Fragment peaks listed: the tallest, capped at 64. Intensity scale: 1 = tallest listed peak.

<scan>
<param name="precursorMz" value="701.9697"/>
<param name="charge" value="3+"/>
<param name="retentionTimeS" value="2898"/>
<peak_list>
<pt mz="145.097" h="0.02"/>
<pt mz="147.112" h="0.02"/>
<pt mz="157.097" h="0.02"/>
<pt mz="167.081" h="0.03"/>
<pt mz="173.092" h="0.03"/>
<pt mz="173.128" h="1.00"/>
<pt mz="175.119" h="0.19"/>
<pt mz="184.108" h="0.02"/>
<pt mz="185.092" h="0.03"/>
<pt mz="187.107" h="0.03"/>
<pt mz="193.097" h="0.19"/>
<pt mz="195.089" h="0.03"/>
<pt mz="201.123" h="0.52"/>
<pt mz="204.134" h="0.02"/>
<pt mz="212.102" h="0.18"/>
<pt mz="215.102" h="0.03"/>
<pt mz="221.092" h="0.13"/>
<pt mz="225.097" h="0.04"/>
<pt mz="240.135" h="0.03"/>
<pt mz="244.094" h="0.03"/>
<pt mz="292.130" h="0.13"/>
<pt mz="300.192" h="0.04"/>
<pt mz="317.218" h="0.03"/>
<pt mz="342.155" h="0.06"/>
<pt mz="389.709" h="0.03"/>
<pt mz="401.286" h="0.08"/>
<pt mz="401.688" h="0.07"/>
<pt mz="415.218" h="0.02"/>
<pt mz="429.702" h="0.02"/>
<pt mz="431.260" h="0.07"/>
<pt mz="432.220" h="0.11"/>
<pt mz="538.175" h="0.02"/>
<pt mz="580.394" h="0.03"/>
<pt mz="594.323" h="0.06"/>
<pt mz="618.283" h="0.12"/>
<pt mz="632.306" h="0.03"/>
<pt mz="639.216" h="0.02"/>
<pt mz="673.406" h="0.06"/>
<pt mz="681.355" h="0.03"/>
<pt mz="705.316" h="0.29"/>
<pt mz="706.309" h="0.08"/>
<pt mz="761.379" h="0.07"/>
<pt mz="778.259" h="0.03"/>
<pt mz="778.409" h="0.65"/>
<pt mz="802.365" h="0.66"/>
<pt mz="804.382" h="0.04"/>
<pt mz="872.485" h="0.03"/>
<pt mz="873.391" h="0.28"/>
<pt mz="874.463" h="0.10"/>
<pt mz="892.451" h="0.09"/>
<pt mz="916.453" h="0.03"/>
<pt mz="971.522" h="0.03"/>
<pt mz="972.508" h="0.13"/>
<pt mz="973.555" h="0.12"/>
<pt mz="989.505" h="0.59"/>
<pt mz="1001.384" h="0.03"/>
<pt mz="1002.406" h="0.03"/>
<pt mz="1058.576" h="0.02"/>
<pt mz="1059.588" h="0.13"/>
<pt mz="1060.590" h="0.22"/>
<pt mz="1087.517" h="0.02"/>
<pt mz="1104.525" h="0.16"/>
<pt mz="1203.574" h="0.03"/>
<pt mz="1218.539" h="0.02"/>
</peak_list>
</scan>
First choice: GYAATSDGYDMVAPSGEGAER [99%]
Calculated monoisotopic mass: 2102.8851 Da
Matched intensity: 26%
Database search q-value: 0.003
Protein: 3-oxoacyl-[acyl-carrier-protein] synthase 1 (HYPDE_41623, N0BCP9)
Position in protein: 258-278
Measured neutral mass: 2102.887 Da
Annotation:
- 175.12: y1
- 432.22: y4
- 618.28: y6
- 705.32: y7
- 802.37: y8
- 401.69: y8++
- 1218.54: y12
- 221.09: b2
- 292.13: b3
- 1001.38: b10
- 193.10: a2
- 244.09: GEG internal

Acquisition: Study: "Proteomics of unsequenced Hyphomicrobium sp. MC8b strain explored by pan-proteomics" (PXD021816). Derived from Hyphomicrobium sp. MC8b. Proteolysis: trypsin. The measurements were made on Q Exactive HF.